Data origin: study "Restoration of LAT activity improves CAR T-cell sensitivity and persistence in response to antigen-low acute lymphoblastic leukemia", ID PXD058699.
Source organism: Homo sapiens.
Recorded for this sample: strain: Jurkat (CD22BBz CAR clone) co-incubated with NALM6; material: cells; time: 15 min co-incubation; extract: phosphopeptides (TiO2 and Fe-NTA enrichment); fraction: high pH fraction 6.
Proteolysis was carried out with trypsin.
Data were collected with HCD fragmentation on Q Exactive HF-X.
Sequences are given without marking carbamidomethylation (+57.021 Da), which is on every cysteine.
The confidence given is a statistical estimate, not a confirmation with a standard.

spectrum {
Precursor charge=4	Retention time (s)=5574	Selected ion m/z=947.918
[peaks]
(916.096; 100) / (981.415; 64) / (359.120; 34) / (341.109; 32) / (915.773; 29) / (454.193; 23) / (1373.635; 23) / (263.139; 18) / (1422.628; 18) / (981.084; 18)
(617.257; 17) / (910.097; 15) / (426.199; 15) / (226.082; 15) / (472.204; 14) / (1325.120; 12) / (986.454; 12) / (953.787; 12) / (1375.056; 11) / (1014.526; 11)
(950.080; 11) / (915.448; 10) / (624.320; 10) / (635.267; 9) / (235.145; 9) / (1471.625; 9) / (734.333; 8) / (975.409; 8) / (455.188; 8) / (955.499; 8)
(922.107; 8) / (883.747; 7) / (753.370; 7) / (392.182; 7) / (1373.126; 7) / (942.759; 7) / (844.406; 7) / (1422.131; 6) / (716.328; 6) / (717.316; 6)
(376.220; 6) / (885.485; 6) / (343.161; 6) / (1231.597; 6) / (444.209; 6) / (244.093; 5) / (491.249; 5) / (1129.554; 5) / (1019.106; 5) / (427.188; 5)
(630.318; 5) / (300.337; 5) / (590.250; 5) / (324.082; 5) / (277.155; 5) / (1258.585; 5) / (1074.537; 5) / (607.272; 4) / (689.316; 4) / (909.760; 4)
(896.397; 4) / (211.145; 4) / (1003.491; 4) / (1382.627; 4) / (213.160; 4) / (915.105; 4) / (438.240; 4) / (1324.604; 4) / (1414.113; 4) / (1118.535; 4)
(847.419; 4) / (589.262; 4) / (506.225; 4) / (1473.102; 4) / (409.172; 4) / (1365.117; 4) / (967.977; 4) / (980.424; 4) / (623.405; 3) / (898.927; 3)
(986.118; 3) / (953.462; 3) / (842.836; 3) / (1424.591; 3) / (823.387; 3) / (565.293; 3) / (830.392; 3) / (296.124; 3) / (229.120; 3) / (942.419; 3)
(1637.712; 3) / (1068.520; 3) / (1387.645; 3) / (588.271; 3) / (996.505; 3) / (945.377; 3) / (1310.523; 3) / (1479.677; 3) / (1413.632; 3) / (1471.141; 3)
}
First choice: ENDLYVLPPLQEEEK[+4.0251]HS[+79.9663]S[+79.9663]EEEDEK[+4.0251]EWQER[+6.0201]
Chance of being right: 99%
PTMs: a SILAC label on K15, phosphorylation on S17, phosphorylation on S18, a SILAC label on K24 and a heavy SILAC label on R29
Theoretical neutral mass: 3787.6362 Da
Explained intensity: 41%
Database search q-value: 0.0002
Protein's organism: Homo sapiens
Measured neutral mass: 3787.643 Da
Order taken from the database: E1-N2, P8-S18, Q27-R29
Identified fragments: 981.415 is y22(3+); 359.120 is b3; 341.109 is b3-H2O; 454.193 is b4-H2O; 1422.628 is y22-H3PO4(2+); 617.257 is b5-H2O; 226.082 is b2-H2O; 472.204 is b4; 1014.526 is y7; 624.320 is y4; 635.267 is b5; 1471.625 is y22(2+); 734.333 is b6; 753.370 is y5; 392.182 is internal-DLY; 716.328 is b6-H2O; 717.316 is b6-NH3; 885.485 is y6; 343.161 is internal-NDL; 444.209 is a4; 244.093 is b2; 491.249 is internal-DLYV; 1129.554 is y8; 1019.106 is y23(3+); 1258.585 is y9; 607.272 is a5; 438.240 is y3; 847.419 is b7; 506.225 is y11(3+); 830.392 is b7-NH3; 1387.645 is y10; 996.505 is y7-H2O; 945.377 is y14-H3PO4(2+)